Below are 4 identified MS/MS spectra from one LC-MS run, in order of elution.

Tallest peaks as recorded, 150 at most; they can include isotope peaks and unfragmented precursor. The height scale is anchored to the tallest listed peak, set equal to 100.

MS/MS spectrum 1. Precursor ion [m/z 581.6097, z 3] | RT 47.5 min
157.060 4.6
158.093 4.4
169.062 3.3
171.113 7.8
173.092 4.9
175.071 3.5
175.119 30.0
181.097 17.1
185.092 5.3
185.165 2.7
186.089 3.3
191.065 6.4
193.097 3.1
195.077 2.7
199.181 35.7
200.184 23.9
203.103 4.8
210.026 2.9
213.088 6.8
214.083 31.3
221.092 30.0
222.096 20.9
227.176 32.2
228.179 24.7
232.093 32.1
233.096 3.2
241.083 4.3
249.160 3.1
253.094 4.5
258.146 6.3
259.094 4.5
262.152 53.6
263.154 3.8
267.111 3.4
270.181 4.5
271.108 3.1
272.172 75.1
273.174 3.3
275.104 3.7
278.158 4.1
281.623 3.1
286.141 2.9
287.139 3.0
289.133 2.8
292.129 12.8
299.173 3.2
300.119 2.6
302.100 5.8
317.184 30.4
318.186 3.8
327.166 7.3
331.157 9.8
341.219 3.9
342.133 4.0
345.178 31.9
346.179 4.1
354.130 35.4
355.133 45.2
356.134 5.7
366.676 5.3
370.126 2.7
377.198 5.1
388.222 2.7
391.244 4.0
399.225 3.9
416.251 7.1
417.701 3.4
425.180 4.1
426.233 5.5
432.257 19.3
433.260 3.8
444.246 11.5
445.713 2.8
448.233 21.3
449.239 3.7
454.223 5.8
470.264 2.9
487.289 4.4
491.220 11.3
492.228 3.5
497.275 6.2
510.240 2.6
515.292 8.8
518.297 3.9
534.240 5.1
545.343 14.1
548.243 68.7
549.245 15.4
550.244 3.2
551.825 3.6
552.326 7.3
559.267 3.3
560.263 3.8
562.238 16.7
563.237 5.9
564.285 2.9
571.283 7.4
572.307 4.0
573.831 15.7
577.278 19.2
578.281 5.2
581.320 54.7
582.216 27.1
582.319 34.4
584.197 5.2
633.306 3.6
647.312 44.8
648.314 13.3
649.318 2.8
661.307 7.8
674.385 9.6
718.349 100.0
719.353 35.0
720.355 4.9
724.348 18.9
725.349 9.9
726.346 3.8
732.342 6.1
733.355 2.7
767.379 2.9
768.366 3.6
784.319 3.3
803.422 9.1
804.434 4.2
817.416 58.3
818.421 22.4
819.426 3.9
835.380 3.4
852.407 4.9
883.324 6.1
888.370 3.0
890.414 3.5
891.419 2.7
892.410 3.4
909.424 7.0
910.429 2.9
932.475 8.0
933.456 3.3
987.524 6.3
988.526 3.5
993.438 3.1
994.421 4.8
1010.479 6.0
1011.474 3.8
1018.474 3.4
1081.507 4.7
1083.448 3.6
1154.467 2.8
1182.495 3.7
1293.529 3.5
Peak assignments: 158.093 [y1-NH3], 173.092 [b2], 175.119 [y1], 281.623 [b5++], 289.133 [y2-NH3], 331.157 [b6++], 366.676 [b7++], 377.198 [y3], 417.701 [y7-H2O++], 425.180 [b4], 445.713 [b9++], 448.233 [y4], 449.239 [y4 M+1], 534.240 [a5], 559.267 [y5-H2O], 562.238 [b5], 563.237 [b5 M+1], 577.278 [y5], 578.281 [y5 M+1], 661.307 [b6], 724.348 [y6], 725.349 [y6 M+1], 726.346 [y6 M+2], 732.342 [b7], 835.380 [y7-NH3], 852.407 [y7], 890.414 [b9], 891.419 [b9 M+1], 909.424 [y8], 910.429 [y8 M+1], 1010.479 [y9], 1011.474 [y9 M+1], 1018.474 [b10], 1081.507 [y10]
Proposed peptide: TAHDHVATGQFEAAMR picked at isotope +1
Confidence in the match: 0.99
Mods: none
Calculated mass: 1740.8002 Da
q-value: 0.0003

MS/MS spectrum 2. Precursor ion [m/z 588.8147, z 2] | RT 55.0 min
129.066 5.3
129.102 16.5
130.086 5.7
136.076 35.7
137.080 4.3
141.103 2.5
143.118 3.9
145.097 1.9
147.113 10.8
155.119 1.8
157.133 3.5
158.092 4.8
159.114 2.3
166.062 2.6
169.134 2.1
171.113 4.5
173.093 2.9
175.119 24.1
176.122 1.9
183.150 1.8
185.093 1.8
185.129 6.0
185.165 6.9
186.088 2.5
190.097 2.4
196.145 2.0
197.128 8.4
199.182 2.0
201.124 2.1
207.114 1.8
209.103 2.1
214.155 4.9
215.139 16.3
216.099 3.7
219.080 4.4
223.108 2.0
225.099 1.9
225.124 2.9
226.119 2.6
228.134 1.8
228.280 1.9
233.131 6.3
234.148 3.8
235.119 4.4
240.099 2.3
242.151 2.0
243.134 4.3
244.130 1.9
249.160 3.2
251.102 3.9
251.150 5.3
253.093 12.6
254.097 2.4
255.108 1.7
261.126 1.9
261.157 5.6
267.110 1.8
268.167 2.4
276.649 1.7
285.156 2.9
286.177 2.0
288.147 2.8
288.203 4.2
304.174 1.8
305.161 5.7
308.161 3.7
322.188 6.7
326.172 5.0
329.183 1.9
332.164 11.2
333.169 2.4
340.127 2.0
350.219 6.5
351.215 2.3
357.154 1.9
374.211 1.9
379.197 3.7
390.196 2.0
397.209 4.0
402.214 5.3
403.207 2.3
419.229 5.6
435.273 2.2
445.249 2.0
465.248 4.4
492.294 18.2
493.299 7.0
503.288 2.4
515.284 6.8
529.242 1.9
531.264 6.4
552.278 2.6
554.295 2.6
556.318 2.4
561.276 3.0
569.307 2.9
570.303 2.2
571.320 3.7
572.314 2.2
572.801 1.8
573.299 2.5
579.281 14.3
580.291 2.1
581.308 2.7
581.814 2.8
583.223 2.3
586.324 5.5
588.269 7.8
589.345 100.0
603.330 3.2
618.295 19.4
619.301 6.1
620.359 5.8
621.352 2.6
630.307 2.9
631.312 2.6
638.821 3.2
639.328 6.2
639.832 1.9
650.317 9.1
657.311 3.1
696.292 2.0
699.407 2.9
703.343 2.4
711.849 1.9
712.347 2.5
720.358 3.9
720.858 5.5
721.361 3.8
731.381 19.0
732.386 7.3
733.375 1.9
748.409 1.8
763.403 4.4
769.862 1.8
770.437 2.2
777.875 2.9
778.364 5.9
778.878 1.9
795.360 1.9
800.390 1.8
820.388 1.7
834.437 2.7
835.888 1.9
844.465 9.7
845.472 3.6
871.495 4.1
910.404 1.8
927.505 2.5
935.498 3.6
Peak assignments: 157.133 [a2], 158.092 [y1-NH3], 175.119 [y1], 176.122 [y1 M+1], 185.129 [b2], 268.167 [b3-CH4SO], 332.164 [b3], 333.169 [b3 M+1], 403.207 [y4], 445.249 [b4], 531.264 [y6], 556.318 [prec-CH4SO++], 618.295 [y7], 619.301 [y7 M+1], 731.381 [y8], 732.386 [y8 M+1], 844.465 [y9], 845.472 [y9 M+1], 927.505 [y10-CH4SO]
Proposed peptide: IAM(ox)ILSGAGGNR picked at isotope +1
Confidence in the match: 0.99
Mods: oxidation on M3
Calculated mass: 1174.6128 Da
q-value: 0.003

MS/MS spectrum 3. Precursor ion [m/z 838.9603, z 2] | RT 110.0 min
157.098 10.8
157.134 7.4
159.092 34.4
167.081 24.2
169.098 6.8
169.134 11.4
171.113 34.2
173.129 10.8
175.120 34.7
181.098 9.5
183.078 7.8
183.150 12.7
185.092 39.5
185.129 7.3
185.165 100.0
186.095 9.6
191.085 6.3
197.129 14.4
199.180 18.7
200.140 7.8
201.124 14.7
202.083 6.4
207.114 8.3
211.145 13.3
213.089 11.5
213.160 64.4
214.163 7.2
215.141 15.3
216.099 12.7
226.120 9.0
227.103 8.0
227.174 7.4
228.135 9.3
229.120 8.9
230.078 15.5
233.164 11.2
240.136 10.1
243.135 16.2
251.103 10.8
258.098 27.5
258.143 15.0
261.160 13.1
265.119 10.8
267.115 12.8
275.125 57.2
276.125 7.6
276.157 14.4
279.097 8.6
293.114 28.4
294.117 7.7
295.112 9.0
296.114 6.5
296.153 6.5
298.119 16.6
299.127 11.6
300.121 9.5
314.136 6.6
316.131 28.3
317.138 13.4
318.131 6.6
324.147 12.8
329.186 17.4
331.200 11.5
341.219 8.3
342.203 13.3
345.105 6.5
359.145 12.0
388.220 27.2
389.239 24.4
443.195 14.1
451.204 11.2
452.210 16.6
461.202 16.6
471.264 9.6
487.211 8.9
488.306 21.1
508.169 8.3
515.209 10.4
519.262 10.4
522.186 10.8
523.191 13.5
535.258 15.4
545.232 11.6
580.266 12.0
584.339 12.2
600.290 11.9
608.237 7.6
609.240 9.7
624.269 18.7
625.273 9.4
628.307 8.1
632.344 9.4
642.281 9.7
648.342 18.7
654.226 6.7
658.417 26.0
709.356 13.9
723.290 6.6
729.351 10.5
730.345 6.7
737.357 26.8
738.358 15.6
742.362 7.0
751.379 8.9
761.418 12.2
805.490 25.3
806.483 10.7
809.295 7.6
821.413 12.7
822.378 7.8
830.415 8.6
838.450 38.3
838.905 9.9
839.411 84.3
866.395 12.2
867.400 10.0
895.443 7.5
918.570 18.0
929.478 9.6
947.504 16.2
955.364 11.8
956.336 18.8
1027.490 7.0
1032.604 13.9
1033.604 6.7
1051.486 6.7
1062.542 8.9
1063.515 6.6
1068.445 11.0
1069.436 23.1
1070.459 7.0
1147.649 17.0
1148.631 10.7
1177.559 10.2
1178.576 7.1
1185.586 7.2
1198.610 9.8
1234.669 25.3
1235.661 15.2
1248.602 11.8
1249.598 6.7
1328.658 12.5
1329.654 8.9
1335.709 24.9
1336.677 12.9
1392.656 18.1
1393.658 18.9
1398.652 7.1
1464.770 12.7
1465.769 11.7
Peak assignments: 185.165 [a2], 213.160 [b2], 214.163 [b2 M+1], 258.143 [y2-H2O], 276.157 [y2], 300.121 [ETS-H2O internal], 318.131 [ETS internal], 342.203 [b3], 389.239 [y3], 488.306 [y4], 658.417 [y6], 805.490 [y7], 918.570 [y8], 1032.604 [y9], 1033.604 [y9 M+1], 1147.649 [y10], 1234.669 [y11], 1335.709 [y12], 1464.770 [y13], 1465.769 [y13 M+1]
Proposed peptide: VLETSN(deam)NLFGLVIEK
Confidence in the match: 0.85
Other candidates: VLETSNN(deam)LFGLVIEK, probability 0.10
The peaks do not settle the modification site.
Mods: deamidation on N6
Calculated mass: 1675.9033 Da
Precursor error: +1.7 ppm
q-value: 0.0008

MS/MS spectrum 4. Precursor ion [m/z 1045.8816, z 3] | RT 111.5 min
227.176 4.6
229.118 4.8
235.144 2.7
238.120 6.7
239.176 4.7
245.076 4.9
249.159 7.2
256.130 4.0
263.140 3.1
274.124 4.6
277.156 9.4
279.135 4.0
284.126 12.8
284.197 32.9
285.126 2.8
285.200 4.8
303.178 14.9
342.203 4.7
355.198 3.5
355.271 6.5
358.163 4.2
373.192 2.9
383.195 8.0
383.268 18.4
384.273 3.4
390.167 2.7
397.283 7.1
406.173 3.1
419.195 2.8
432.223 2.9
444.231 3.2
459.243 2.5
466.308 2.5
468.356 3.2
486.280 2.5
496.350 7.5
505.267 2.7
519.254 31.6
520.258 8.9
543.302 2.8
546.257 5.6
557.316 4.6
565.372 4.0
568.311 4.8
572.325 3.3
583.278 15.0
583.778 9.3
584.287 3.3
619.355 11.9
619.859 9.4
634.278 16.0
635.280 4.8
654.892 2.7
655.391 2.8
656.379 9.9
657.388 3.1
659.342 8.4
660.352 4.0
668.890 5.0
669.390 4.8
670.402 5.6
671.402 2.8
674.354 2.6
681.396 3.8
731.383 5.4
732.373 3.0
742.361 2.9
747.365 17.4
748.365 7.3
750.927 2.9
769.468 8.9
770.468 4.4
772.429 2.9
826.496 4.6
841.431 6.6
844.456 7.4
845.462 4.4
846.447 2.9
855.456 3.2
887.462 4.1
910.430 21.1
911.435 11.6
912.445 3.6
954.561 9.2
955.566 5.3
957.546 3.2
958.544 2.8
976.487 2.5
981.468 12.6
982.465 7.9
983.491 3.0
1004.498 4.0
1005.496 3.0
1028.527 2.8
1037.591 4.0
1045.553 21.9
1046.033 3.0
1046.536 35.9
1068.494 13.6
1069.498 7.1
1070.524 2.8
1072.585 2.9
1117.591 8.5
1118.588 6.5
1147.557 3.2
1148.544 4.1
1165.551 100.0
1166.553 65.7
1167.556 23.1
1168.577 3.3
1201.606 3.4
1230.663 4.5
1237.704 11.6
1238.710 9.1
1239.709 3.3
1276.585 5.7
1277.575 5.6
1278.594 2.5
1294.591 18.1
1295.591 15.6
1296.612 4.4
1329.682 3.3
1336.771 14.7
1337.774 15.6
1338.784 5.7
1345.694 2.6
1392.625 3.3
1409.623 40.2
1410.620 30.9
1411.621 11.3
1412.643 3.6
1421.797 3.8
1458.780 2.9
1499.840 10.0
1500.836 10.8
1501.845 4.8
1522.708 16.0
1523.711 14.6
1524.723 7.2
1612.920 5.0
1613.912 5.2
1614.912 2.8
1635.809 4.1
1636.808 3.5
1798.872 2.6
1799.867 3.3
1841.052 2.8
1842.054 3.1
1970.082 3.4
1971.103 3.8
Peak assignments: 227.176 [LI internal], 229.118 [ID internal], 235.144 [VY-CO internal], 238.120 [PSA-H2O internal], 245.076 [DE internal], 249.159 [YL-CO internal], 256.130 [PSA internal], 263.140 [VY internal], 274.124 [LC(cam) internal], 277.156 [YL internal], 284.126 [PAD internal], 284.197 [b3], 285.200 [b3 M+1], 303.178 [y2], 342.203 [LID internal], 355.271 [a4], 358.163 [IDE internal], 373.192 [VLC(cam) internal], 383.195 [PADV internal], 383.268 [b4], 384.273 [b4 M+1], 397.283 [ALVL internal], 419.195 [PSAY internal], 432.223 [y3], 444.231 [LC(cam)LG internal], 459.243 [C(cam)LGK internal], 468.356 [a5], 486.280 [LVLC(cam) internal], 496.350 [b5], 505.267 [YLID internal], 519.254 [y4], 520.258 [y4 M+1], 546.257 [PADVY internal], 583.278 [y10++], 583.778 [y10++ M+1], 619.355 [b12++], 619.859 [b12++ M+1], 634.278 [y5], 635.280 [y5 M+1], 656.379 [b6], 657.388 [b6 M+1], 659.342 [PADVYL internal], 660.352 [PADVYL internal M+1], 668.890 [b13++], 669.390 [b13++ M+1], 747.365 [y6], 748.365 [y6 M+1], 769.468 [b7], 770.468 [b7 M+1], 826.496 [b8], 910.430 [y7], 911.435 [y7 M+1], 912.445 [y7 M+2], 981.468 [y8], 982.465 [y8 M+1], 1068.494 [y9], 1069.498 [y9 M+1], 1147.557 [y10-H2O], 1165.551 [y10], 1166.553 [y10 M+1], 1167.556 [y10 M+2], 1237.704 [b12], 1238.710 [b12 M+1], 1239.709 [b12 M+2], 1276.585 [y11-H2O], 1294.591 [y11], 1295.591 [y11 M+1], 1336.771 [b13], 1337.774 [b13 M+1], 1338.784 [b13 M+2], 1409.623 [y12], 1410.620 [y12 M+1], 1411.621 [y12 M+2], 1499.840 [b14], 1500.836 [b14 M+1], 1501.845 [b14 M+2], 1522.708 [y13], 1523.711 [y13 M+1], 1524.723 [y13 M+2], 1612.920 [b15], 1613.912 [b15 M+1], 1614.912 [b15 M+2], 1635.809 [y14], 1636.808 [y14 M+1], 1798.872 [y15], 1799.867 [y15 M+1], 1841.052 [b17], 1842.054 [b17 M+1], 1970.082 [b18]
Proposed peptide: VALVLC(cam)LGKPADVYLIDEPSAYLDSEQR picked at isotope +1
Confidence in the match: 0.99
Mods: carbamidomethylation on C6
Calculated mass: 3133.6006 Da
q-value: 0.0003

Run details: Sample: Bombyx mori. Sample conditions: material: whole animal; time: egg, freshly laid (white); stage: egg. Digest: trypsin. Tandem mass spectra were obtained on Orbitrap Exploris 480 by means of HCD fragmentation.